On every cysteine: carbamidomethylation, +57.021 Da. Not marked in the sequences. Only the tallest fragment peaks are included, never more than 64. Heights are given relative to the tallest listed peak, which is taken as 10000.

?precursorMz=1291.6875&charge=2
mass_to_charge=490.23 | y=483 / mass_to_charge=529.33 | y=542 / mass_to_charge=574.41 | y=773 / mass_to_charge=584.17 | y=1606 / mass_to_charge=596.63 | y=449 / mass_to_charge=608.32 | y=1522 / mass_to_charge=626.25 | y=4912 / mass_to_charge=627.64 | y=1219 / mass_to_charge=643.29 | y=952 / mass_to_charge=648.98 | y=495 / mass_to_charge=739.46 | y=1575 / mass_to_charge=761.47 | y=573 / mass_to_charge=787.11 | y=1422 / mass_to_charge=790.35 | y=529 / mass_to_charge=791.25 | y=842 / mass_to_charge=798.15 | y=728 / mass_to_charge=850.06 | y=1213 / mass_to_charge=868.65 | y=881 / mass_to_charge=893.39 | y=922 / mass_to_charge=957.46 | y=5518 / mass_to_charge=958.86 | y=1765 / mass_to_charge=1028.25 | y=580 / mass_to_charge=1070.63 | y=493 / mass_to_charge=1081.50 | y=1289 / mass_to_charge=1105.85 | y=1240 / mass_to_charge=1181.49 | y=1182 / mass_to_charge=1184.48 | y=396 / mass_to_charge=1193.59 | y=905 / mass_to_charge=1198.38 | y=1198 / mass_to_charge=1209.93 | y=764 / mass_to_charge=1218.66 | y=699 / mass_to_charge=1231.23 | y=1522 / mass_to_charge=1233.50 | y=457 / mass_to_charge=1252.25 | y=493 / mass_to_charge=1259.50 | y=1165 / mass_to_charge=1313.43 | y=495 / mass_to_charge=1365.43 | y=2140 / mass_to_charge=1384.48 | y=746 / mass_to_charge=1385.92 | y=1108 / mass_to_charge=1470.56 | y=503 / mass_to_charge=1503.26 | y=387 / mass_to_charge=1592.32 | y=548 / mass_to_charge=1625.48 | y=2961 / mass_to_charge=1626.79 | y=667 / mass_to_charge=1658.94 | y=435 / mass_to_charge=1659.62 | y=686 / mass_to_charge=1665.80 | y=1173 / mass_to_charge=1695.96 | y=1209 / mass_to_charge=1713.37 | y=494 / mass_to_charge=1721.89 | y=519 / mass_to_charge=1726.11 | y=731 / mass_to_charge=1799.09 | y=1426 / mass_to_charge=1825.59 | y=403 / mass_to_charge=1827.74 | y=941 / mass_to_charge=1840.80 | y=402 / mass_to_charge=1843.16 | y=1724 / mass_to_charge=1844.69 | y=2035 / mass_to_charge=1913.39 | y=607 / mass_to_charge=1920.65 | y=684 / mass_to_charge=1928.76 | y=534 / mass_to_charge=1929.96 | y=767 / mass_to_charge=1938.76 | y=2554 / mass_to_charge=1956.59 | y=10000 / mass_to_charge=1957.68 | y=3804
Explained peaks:
626.25	y5+
739.46	y6+ +L
957.46	y8+ +AM(ox)
1313.43	y11+ +DQI
1938.76	y17+
1625.48	b15+
1956.59	b18+ +AM(ox)L
1920.65	y17-H2O+
1825.59	b17-H2O+
1928.76	a18+
1181.49	b11-NH3+ or y10-NH3+
1198.38	y10+ or b11+
1957.68	b18+ iso1
Ranked matches:
1. AALIM(ox)QVLQLTADQIAM(ox)LPPEQR | 90%
Mods: oxidation on M5 and oxidation on M17
Elemental formula: C112H192N30O35S2
Calculated monoisotopic mass: 2581.3608 Da
Precursor error: -0.1 ppm
Explained intensity: 44%
Cleavages seen: 5 of 22
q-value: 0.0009
Precursor neutral mass: 2581.360 Da

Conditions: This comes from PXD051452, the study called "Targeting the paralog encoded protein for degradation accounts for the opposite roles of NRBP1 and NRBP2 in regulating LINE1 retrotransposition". The sample analysed here came from Homo sapiens. Experimental condition: strain: MCF-7; material: cells; extract: immunoprecipitate, in-gel trypsin digest. The sample was digested using trypsin. Fragment m/z values are accurate only to about 0.5.